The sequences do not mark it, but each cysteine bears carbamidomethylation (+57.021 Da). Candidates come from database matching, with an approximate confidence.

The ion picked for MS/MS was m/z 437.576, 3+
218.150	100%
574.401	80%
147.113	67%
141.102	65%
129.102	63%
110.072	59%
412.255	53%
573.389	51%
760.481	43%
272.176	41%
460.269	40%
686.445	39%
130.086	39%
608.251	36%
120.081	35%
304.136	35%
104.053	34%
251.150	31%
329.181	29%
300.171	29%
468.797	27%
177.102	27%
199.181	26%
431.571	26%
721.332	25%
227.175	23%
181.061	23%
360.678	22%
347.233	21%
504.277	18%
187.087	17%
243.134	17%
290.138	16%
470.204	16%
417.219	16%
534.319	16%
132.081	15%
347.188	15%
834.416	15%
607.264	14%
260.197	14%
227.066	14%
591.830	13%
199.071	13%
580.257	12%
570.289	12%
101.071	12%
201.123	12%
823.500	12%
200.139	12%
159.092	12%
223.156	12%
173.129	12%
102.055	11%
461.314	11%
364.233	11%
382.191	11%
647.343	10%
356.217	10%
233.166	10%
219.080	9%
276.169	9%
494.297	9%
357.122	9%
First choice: QDMLHLLLEAK (very strong)
Mods: none
Theoretical neutral mass: 1309.7064 Da
Intensity explained: 59%
Bond coverage: 7 of 10
Protein match: Cytochrome P450 (PSYICH_LOCUS13321, A0A9P0DC31)
Position in protein: 268-278
Taxon: Psylliodes chrysocephalus
Order taken from the database: L6-E9
Interpreted peaks:
101.071 a1
102.055 E immonium
104.053 M immonium
110.072 H immonium
129.102 y1-H2O
130.086 y1-NH3
147.113 y1
199.181 internal LL-CO
200.139 y2-H2O
201.123 y2-NH3
218.150 y2
223.156 internal LH-CO
227.066 b2-NH3
227.175 internal LL
243.134 internal LE
251.150 internal LH
304.136 b5-H2O²⁺
329.181 y3-H2O
356.217 internal LLE
357.122 b3-H2O
360.678 b6-H2O²⁺
364.233 internal LHL
382.191 internal MLH
412.255 y7²⁺
417.219 b7-H2O²⁺
431.571 parent-H2O³⁺
468.797 y8²⁺
470.204 b4-H2O
534.319 y9²⁺
591.830 y10²⁺
607.264 b5-H2O
608.251 b5-NH3
686.445 y6
721.332 b6-NH3
823.500 y7
834.416 b7-NH3

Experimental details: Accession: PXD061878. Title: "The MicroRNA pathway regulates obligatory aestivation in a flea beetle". The analysed material came from Psylliodes chrysocephalus. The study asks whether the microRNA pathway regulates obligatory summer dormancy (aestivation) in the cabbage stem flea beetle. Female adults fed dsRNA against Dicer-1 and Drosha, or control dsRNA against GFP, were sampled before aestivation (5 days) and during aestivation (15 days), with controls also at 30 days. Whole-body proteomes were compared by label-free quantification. The sample: material: whole body, adult females (pool of 4). Enzyme used for proteolysis: trypsin. Precursors were fragmented using HCD; instrument: Q Exactive.